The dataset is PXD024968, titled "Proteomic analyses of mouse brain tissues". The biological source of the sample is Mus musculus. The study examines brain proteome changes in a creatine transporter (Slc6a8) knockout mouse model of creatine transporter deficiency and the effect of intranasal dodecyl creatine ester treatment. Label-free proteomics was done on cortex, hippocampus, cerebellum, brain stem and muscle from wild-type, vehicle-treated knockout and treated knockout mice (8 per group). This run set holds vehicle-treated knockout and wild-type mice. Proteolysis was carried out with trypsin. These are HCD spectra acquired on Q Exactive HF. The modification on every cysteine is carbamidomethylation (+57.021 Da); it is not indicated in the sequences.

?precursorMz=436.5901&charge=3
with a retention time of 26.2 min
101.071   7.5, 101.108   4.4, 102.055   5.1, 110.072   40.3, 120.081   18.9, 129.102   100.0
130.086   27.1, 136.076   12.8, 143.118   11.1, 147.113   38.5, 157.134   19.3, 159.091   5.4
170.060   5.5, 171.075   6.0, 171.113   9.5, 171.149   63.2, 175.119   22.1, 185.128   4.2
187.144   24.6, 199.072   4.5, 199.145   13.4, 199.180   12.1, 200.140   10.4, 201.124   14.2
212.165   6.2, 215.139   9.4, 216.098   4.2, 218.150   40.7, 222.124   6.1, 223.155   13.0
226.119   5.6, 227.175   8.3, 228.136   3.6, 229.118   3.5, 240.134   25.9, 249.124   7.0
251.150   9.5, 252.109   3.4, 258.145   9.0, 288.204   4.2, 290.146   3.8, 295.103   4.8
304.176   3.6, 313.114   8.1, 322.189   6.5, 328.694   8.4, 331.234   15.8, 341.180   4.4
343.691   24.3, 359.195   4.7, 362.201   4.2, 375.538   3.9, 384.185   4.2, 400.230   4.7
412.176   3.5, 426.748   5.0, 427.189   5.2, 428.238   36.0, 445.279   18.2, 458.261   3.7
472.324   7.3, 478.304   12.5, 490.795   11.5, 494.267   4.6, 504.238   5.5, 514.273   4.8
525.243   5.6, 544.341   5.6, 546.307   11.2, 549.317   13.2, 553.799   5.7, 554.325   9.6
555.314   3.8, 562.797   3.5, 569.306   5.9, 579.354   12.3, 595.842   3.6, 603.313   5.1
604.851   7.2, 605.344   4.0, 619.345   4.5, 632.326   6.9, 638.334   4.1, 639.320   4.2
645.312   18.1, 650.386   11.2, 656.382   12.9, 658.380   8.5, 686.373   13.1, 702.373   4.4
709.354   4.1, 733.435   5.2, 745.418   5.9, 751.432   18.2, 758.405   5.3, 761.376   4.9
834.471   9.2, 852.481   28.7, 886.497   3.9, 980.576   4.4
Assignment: VVEKTTATFIAK (confident)
Mods: none
Chemical formula: C60H102N14O18
Calculated mass: 1306.7497 Da
Explained intensity: 46%
Backbone bonds with an ion: 11 of 11
Measured neutral mass: 1306.748 Da
Order not fixed by the main ion series: none
Ion assignments: 129.102 (y_1-H2O) | 171.149 (a_2) | 218.150 (y_2) | 147.113 (y_1) | 852.481 (y_8) | 130.086 (y_1-NH3) | 120.081 (Imm-F) | 751.432 (y_7) | 331.234 (y_3) | 201.124 (y_2-NH3) | 199.145 (b_2) | 478.304 (y_4) | 579.354 (y_5) | 490.795 (y_9++) | 546.307 (y_10-H2O++) | 650.386 (y_6) | 200.140 (y_2-H2O) | 834.471 (y_8-H2O) | 658.380 (b_6) | 604.851 (y_11++) | 733.435 (y_7-H2O) | 102.055 (Imm-E) | 426.748 (y_8++) | 359.195 (internal EKT) | 341.180 (internal EKT-H2O) | 980.576 (y_9) | 101.108 (Imm-K) | 555.314 (y_10++) | 458.261 (internal VEKT) | 595.842 (y_11-H2O++)